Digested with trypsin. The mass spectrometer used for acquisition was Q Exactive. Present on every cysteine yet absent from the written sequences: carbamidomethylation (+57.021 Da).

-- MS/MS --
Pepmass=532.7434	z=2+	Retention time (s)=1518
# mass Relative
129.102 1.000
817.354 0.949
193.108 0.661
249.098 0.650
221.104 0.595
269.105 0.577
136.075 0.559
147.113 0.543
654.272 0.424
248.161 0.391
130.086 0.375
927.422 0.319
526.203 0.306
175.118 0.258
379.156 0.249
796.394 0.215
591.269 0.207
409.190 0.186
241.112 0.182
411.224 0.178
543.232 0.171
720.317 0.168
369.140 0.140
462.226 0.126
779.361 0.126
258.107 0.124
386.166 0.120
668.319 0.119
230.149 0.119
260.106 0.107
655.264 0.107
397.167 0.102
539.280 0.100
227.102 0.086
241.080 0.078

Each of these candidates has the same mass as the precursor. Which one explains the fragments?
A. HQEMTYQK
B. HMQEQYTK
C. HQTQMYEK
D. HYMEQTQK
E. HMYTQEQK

Result: B, HMQEQYTK. Matched b and y ion counts: 4 for A, 11 for B, 2 for C, 2 for D and 4 for E.

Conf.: 99%
Labelled peaks:
ion	m/z
y1	147.11
y2	248.16
y3	411.22
y4	539.28
y5	668.32
y6	796.39
y7	927.42
b2	269.11
b3	397.17
b4	526.20
b5	654.27
y1-H2O	129.10
y1-NH3	130.09
y2-H2O	230.15
y6-NH3	779.36
b3-H2O	379.16
a2	241.11
int(QE)	258.11
int(MQ)	260.11
int(QEQ)	386.17
imm. Y	136.08